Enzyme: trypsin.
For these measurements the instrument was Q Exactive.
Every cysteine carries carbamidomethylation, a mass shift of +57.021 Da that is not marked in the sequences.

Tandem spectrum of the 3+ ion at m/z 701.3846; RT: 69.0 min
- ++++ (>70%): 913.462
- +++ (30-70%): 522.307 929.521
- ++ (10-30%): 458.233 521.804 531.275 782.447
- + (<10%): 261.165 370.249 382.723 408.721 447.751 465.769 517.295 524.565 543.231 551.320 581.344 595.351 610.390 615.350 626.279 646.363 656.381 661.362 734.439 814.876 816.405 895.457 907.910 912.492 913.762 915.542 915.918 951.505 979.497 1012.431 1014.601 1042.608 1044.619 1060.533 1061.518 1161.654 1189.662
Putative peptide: RTVAAPSVFIFPPSDEQLK, 90%
Modified residues: none | Elemental formula: C97H152N24O28 | Monoisotopic mass: 2101.1208 Da | Error: +5.3 ppm | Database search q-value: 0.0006 | Measured neutral mass: 2101.132 Da | Stretches of unproven order: R1-V8, P13-D15, E16-K19
Peak labels:
- 382.723: b8-H2O 2+
- 517.295: y4
- 521.804: b10 2+
- 595.351: b11 2+
- 782.447: b8
- 816.405: y7
- 895.457: y8-H2O
- 912.492: b9-NH3
- 913.462: y8
- 929.521: b9
- 1014.601: a10
- 1042.608: b10
- 1060.533: y9
- 1189.662: b11